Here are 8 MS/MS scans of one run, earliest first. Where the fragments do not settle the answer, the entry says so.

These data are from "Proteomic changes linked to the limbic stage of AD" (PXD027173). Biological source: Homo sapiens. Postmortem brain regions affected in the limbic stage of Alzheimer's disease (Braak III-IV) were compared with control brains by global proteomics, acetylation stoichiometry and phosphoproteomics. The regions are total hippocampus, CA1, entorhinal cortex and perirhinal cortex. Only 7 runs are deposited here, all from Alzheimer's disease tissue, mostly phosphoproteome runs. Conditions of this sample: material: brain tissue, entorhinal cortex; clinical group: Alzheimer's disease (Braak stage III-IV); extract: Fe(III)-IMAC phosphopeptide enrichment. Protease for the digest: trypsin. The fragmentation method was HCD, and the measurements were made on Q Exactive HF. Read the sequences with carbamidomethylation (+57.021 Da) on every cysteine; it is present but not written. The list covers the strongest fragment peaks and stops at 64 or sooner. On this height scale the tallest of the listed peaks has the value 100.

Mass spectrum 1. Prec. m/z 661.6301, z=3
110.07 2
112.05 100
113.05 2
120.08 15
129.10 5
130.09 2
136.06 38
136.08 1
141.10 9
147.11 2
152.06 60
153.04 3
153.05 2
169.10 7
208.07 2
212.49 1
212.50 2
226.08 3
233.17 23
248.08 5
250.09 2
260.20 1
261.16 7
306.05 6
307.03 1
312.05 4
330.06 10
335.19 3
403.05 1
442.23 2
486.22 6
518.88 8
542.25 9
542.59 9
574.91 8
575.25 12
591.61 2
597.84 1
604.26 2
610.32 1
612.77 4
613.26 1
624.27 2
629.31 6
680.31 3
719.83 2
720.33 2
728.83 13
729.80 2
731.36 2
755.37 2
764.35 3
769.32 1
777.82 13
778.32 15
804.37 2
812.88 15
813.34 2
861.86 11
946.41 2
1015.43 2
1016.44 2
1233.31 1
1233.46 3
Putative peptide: LFPAPSEKS[Phospho]HEETDSTK (0.65) or LFPAPS[Phospho]EKSHEETDSTK (0.25)
Too few site-determining ions to place the modification firmly.
Source protein: Secretogranin-3 (SCG3, Q8WXD2) | Organism: Homo sapiens
Labelled peaks (best match): 147.11 is y1, 335.19 is y3, 680.31 is y6, 946.41 is y8, 777.82 is y13++, 813.34 is y14++, 861.86 is y15++, 574.91 is y15+++, 261.16 is b2, 129.10 is y1-H2O, 130.09 is y1-NH3, 1015.43 is y9-H3PO4, 728.83 is y13-H3PO4++, 764.35 is y14-H3PO4++, 812.88 is y15-H3PO4++, 233.17 is a2, 442.23 is PSEK internal, 610.32 is PAPSEK internal, 110.07 is immonium H, 120.08 is immonium F, 575.25 is y15+++ isotope, 778.32 is y13++ isotope, 1016.44 is y9-H3PO4 isotope

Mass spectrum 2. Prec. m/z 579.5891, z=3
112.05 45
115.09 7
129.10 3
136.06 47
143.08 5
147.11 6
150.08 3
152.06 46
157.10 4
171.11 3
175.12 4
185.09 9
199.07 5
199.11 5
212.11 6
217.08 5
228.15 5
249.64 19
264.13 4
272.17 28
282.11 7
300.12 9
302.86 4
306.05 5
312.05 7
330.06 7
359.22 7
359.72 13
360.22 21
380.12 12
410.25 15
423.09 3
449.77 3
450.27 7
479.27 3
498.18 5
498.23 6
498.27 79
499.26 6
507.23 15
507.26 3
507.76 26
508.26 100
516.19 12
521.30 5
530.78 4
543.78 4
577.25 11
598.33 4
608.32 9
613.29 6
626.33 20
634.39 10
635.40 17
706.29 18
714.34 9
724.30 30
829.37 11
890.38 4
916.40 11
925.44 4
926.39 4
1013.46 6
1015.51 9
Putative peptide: RAS[Phospho]ISEPSDTDPEPR (0.98)
Modified residues: phosphorylation on S3 | Chemical formula: C67H110N21O31P | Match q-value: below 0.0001 | Source protein: Serine/threonine-protein kinase 11-interacting protein (STK11IP, Q8N1F8) | Organism: Homo sapiens
Labelled peaks: 175.12 is y1, 272.17 is y2, 498.27 is y4, 249.64 is y4++, 613.29 is y5, 714.34 is y6, 829.37 is y7, 916.40 is y8, 1013.46 is y9, 507.23 is y9++, 228.15 is b2, 724.30 is b6, 498.23 is y9-H2O++, 410.25 is b4-H3PO4, 577.25 is b5-H2O, 626.33 is b6-H3PO4, 706.29 is b6-H2O, 890.38 is b8-H2O, 925.44 is b9-H3PO4, 282.11 is PSD-H2O internal, 300.12 is PSD internal, 516.19 is PSDTD internal

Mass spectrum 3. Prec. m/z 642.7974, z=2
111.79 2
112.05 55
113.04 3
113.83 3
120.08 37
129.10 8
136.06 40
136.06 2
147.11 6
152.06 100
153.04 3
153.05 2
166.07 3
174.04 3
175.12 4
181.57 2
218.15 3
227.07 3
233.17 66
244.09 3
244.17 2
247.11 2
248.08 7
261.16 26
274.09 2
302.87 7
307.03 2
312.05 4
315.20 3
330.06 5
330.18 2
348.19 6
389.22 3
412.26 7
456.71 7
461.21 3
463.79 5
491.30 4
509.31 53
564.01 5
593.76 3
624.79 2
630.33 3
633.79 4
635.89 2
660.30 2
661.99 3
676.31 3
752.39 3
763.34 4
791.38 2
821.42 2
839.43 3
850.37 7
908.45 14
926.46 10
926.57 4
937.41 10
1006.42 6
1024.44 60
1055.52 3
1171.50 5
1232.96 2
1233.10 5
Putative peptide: LFSSSSS[Phospho]PPPAK (0.95)
Modified residues: phosphorylation on S7 | Chemical formula: C54H86N13O21P | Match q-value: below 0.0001 | Source protein: C-Jun-amino-terminal kinase-interacting protein 3 (MAPK8IP3, Q9UPT6) | Organism: Homo sapiens
Labelled peaks: 147.11 is y1, 218.15 is y2, 315.20 is y3, 412.26 is y4, 509.31 is y5, 676.31 is y6, 763.34 is y7, 850.37 is y8, 937.41 is y9, 1024.44 is y10, 1171.50 is y11, 261.16 is b2, 348.19 is b3, 129.10 is y1-H2O, 752.39 is y8-H3PO4, 839.43 is y9-H3PO4, 926.46 is y10-H3PO4, 1006.42 is y10-H2O, 330.18 is b3-H2O, 233.17 is a2, 633.79 is prec-H2O++, 120.08 is immonium F

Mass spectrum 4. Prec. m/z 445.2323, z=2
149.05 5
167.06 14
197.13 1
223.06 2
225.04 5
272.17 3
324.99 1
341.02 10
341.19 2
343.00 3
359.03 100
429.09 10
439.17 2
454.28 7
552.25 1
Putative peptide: [Gln->pyro-Glu]-QLLS[Phospho]IPR (0.90)
Modified residues: cyclisation to pyroglutamate on the N-terminus and phosphorylation on S4 | Chemical formula: C37H65N10O13P | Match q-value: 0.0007 | Source protein: Striated muscle preferentially expressed protein kinase (SPEG, Q15772) | Organism: Homo sapiens
Labelled peaks: 272.17 is y2, 552.25 is y4, 454.28 is y4-H3PO4, 197.13 is a2

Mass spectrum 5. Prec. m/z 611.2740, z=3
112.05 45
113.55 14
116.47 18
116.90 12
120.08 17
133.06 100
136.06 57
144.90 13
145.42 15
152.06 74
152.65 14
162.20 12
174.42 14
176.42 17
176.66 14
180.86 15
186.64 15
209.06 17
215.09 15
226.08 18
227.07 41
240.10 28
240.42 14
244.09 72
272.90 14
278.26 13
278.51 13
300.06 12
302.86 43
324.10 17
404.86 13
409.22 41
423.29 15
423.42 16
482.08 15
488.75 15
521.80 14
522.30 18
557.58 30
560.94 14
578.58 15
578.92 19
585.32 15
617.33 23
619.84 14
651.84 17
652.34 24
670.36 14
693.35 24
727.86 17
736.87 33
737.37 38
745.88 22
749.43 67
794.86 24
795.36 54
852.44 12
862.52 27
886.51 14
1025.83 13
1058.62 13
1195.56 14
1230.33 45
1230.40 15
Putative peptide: DQSTS[Phospho]M[Oxidation]SHINLLFSR (0.85) or DQSTSM[Oxidation]S[Phospho]HINLLFSR (0.05)
Too few site-determining ions to place the modification firmly.
Modified residues: phosphorylation on S5 and oxidation on M6 | Chemical formula: C73H119N22O29PS | Source protein: Protein FAM171A1 (FAM171A1, Q5VUB5) | Organism: Homo sapiens
Labelled peaks (best match): 409.22 is y3, 522.30 is y4, 749.43 is y6, 862.52 is y7, 617.33 is y10++, 794.86 is y13++, 244.09 is b2, 585.32 is y10-CH4SO++, 651.84 is y11-H3PO4++, 745.88 is y13-H3PO4++, 226.08 is b2-H2O, 227.07 is b2-NH3, 120.08 is immonium F, 652.34 is y11-H3PO4++ isotope

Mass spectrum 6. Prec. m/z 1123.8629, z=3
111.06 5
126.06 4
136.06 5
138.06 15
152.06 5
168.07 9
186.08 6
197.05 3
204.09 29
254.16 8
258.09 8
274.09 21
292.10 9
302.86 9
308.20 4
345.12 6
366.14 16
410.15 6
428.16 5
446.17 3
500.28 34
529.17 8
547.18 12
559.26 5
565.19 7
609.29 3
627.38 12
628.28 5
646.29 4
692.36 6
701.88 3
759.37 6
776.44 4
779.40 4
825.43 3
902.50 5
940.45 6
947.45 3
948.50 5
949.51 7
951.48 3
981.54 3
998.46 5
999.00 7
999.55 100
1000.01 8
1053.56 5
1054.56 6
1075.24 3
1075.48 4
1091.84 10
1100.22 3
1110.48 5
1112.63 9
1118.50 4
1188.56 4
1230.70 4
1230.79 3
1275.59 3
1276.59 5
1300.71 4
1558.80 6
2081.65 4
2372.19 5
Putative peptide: ISPCSTLTSSTAS[Phospho]PPASSPCSTLPPISTNATAK (0.60) or ISPCSTLTSSTASPPASS[Phospho]PCSTLPPISTNATAK (0.10) or ISPCSTLTSS[Phospho]TASPPASSPCSTLPPISTNATAK (0.10) or ISPCSTLTSST[Phospho]ASPPASSPCSTLPPISTNATAK (0.05)
Too few site-determining ions to place the modification firmly.
Source protein: Protein TANC2 (TANC2, Q9HCD6) | Organism: Homo sapiens
Labelled peaks (best match): 692.36 is y7, 902.50 is y9, 999.55 is y10, 500.28 is y10++, 1112.63 is y11, 1300.71 is y13, 779.40 is y15++, 999.00 is y20++, 646.29 is b6, 759.37 is b7, 947.45 is b9, 981.54 is y10-H2O, 628.28 is b6-H2O, 1188.56 is b12-H2O, 1275.59 is b13-H3PO4, 308.20 is LPP internal, 345.12 is SPC internal, 446.17 is PCST internal, 559.26 is PCSTL internal

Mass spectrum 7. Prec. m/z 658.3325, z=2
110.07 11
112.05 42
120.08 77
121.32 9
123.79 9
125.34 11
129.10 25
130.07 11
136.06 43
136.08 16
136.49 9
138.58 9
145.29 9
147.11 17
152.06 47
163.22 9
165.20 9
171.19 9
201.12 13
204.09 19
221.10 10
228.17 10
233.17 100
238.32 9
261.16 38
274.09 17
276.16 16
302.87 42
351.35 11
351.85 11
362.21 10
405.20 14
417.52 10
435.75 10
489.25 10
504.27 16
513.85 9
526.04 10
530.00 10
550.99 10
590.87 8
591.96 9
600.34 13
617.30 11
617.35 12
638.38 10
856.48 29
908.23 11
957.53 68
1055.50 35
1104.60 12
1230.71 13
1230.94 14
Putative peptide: IFTGS[Phospho]LLVEEK (0.99)
Modified residues: phosphorylation on S5 | Chemical formula: C57H95N12O21P | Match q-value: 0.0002 | Source protein: MAP kinase-activating death domain protein (MADD, Q8WXG6) | Organism: Homo sapiens
Labelled peaks: 147.11 is y1, 276.16 is y2, 405.20 is y3, 504.27 is y4, 617.35 is y5, 1055.50 is y9, 261.16 is b2, 362.21 is b3, 129.10 is y1-H2O, 856.48 is y8-H3PO4, 957.53 is y9-H3PO4, 1104.60 is y10-H3PO4, 233.17 is a2, 120.08 is immonium F

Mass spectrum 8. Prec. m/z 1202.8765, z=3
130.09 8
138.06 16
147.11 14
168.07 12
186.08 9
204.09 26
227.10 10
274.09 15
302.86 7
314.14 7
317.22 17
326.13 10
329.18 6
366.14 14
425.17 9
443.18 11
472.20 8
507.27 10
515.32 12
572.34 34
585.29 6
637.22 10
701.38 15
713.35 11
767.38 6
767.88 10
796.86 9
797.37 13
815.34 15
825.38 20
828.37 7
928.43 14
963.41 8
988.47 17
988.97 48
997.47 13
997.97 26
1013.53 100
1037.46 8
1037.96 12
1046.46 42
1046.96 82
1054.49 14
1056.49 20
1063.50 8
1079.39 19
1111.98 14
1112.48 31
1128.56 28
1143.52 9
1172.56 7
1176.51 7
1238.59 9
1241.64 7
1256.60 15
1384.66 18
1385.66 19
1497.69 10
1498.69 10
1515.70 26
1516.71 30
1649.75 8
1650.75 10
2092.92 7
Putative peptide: EVDPSTGELQSLQMPESEGPSS[Phospho]LDPSQEGPTGLK (0.50) or EVDPSTGELQSLQMPESEGPS[Phospho]SLDPSQEGPTGLK (0.50)
Too few site-determining ions to place the modification firmly.
Source protein: Sequestosome-1 (SQSTM1, Q13501) | Organism: Homo sapiens
Labelled peaks (best match): 147.11 is y1, 317.22 is y3, 515.32 is y5, 572.34 is y6, 701.38 is y7, 1013.53 is y10, 507.27 is y10++, 1128.56 is y11, 1241.64 is y12, 796.86 is y15++, 1649.75 is y16, 825.38 is y16++, 1046.46 is y20++, 1111.98 is y21++, 815.34 is b8, 928.43 is b9, 1056.49 is b10, 1143.52 is b11, 1256.60 is b12, 1384.66 is b13, 1515.70 is b14, 130.09 is y1-NH3, 997.47 is y20-H3PO4++, 1037.46 is y20-H2O++, 326.13 is b3-H2O, 1238.59 is b12-H2O, 1497.69 is b14-H2O, 227.10 is PE internal, 314.14 is PES internal, 329.18 is LQS internal, 443.18 is PESE internal, 472.20 is PSTGE internal, 585.29 is PSTGEL internal, 797.37 is y15++ isotope, 997.97 is y20-H3PO4++ isotope, 1037.96 is y20-H2O++ isotope, 1046.96 is y20++ isotope, 1112.48 is y21++ isotope, 1385.66 is b13 isotope, 1498.69 is b14-H2O isotope, 1516.71 is b14 isotope, 1650.75 is y16 isotope